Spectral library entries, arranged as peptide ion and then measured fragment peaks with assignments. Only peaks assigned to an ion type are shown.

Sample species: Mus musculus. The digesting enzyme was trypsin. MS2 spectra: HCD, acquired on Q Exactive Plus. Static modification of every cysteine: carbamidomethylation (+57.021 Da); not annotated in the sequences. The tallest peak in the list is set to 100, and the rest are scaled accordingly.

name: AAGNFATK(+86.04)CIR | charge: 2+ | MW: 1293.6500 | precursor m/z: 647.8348
| mass | rel. int. | Ion |
| ---: | ---: | ---: |
| 834.454 | 100 | y6 |
| 763.417 | 75 | y5 |
| 981.523 | 46 | y7 |
| 143.082 | 29 | b2 |
| 120.081 | 29 | Imm-F |
| 175.120 | 29 | y1 |
| 662.366 | 27 | y4 |
| 115.087 | 25 | a2 |
| 448.237 | 25 | y3 |
| 1152.587 | 25 | y9 |
| 172.072 | 15 | int(GN) |
| 816.432 | 12 | y6-H2O |
| 1095.570 | 11 | y8 |
| 243.109 | 10 | int(AGN) |
| 1135.563 | 9 | y9-NH3 |
| 200.103 | 9 | b3 |
| 274.121 | 8 | int(CI) |
| 314.146 | 8 | b4 |
| 444.191 | 8 | b5-NH3 |
| 297.119 | 6 | b4-NH3 |
| 319.141 | 6 | int(GNF) |
| 431.209 | 6 | y3-NH3 |
| 461.219 | 6 | b5 |
How sure: 0.90

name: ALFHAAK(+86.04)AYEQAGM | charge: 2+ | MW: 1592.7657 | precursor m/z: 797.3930
| mass | rel. int. | Ion |
| ---: | ---: | ---: |
| 896.502 | 100 | b8 |
| 136.076 | 91 | Imm-Y |
| 825.462 | 67 | b7 |
| 540.298 | 43 | b5 |
| 611.334 | 43 | b6 |
| 110.072 | 34 | Imm-H |
| 207.080 | 31 | y2 |
| 150.058 | 28 | y1 |
| 1059.568 | 28 | b9 |
| 120.081 | 27 | Imm-F |
| 240.098 | 22 | int(EQ-H2O) |
| 101.071 | 22 | Imm-Q |
| 413.235 | 21 | b7²⁺ |
| 293.114 | 19 | int(YE) |
| 1188.609 | 18 | b10 |
| 469.260 | 18 | b4 |
| 258.108 | 15 | int(EQ) |
| 129.065 | 14 | int(AG) |
How sure: 0.90

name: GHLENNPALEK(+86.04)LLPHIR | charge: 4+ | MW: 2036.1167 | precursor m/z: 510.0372
| mass | rel. int. | Ion |
| ---: | ---: | ---: |
| 522.316 | 100 | y4 |
| 665.302 | 44 | b6 |
| 635.401 | 31 | y5 |
| 748.485 | 28 | y6 |
| 195.088 | 27 | b2 |
| 457.267 | 18 | int(LEK(+86.04)) |
| 308.172 | 17 | b3 |
| 648.277 | 15 | b6-NH3 |
| 551.258 | 13 | b5 |
| 962.618 | 13 | y7 |
| 175.119 | 12 | y1 |
| 326.171 | 11 | int(EK(+86.04)-H2O) |
| 437.217 | 10 | b4 |
| 261.661 | 10 | y4²⁺ |
| 235.120 | 9 | int(PH) |
| 439.256 | 9 | int(LEK(+86.04)-H2O) |
| 425.264 | 9 | y3 |
| 215.140 | 9 | int(LE-CO) |
| 169.098 | 8 | int(PA) |
| 505.289 | 8 | y4-NH3 |
| 1091.661 | 8 | y8 |
| 344.182 | 7 | int(EK(+86.04)) |
| 333.155 | 6 | b6²⁺ |
| 625.362 | 6 | int(PALEK(+86.04)) |
| 167.093 | 6 | a2 |
| 288.203 | 5 | y2 |
| 141.103 | 5 | int(PA-CO) |
| 243.134 | 5 | int(LE) |
| 816.368 | 5 | b8-NH3 |
| 110.072 | 5 | Imm-H |
| 481.810 | 5 | y7²⁺ |
| 324.641 | 4 | b6-NH3²⁺ |
| 411.224 | 4 | int(PALE) |
How sure: 0.90

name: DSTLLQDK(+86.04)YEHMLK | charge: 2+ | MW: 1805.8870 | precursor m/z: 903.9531
| mass | rel. int. | Ion |
| ---: | ---: | ---: |
| 286.104 | 100 | b3-H2O |
| 304.114 | 31 | b3 |
| 399.184 | 31 | b4-H2O |
| 528.300 | 23 | y4 |
| 187.144 | 23 | int(TL-CO) |
| 1149.564 | 21 | y8 |
| 1034.538 | 19 | y7 |
| 1277.615 | 18 | y9 |
| 417.201 | 17 | b4 |
| 1260.593 | 17 | y9-NH3 |
| 129.102 | 16 | y1-H2O |
| 820.407 | 15 | y6 |
| 1390.717 | 14 | y10 |
| 147.113 | 13 | y1 |
| 110.071 | 12 | Imm-H |
| 101.071 | 12 | Imm-Q |
| 260.198 | 11 | y2 |
| 136.076 | 11 | Imm-Y |
| 242.150 | 10 | int(LQ) |
| 130.086 | 10 | y1-NH3 |
| 215.140 | 10 | int(TL) |
How sure: 0.90

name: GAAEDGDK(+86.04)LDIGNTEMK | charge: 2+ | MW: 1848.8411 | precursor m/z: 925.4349
| mass | rel. int. | Ion |
| ---: | ---: | ---: |
| 679.312 | 100 | y6 |
| 907.422 | 94 | y8 |
| 1020.508 | 70 | y9 |
| 200.104 | 68 | b3 |
| 792.396 | 59 | y7 |
| 129.066 | 52 | b2 |
| 201.088 | 43 | int(AE) |
| 278.154 | 39 | y2 |
| 508.246 | 29 | y4 |
| 147.113 | 25 | y1 |
| 622.294 | 21 | y5 |
| 101.072 | 19 | a2 |
| 389.185 | 19 | y3-H2O |
| 129.102 | 18 | y1-H2O |
| 502.217 | 17 | int(DGDK(+86.04)) |
| 1234.636 | 17 | y10 |
| 173.092 | 17 | int(AE-CO) |
| 387.188 | 16 | int(GDK(+86.04)) |
| 1406.681 | 15 | y12 |
| 443.252 | 13 | int(DK(+86.04)L) |
| 407.198 | 12 | y3 |
| 330.167 | 12 | int(DK(+86.04)) |
| 890.396 | 11 | y8-NH3 |
| 1003.484 | 11 | y9-NH3 |
How sure: 0.90

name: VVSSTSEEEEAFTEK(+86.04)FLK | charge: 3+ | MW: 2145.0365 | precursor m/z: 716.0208
| mass | rel. int. | Ion |
| ---: | ---: | ---: |
| 120.081 | 100 | Imm-F |
| 171.150 | 59 | a2 |
| 851.494 | 48 | y6 |
| 102.055 | 39 | Imm-E |
| 998.555 | 32 | y7 |
| 199.145 | 31 | b2 |
| 621.403 | 28 | y4 |
| 147.113 | 28 | y1 |
| 407.265 | 23 | y3 |
| 750.439 | 22 | y5 |
| 1069.591 | 20 | y8 |
| 129.102 | 19 | y1-H2O |
| 445.230 | 19 | int(TEK(+86.04)) |
| 260.197 | 18 | y2 |
| 241.081 | 17 | int(EE-H2O) |
| 259.093 | 13 | int(EE) |
| 344.183 | 12 | int(EK(+86.04)) |
| 130.086 | 12 | y1-NH3 |
| 592.300 | 9 | int(FTEK(+86.04)) |
| 475.289 | 9 | int(K(+86.04)FL) |
| 189.087 | 8 | int(ST) |
How sure: 0.90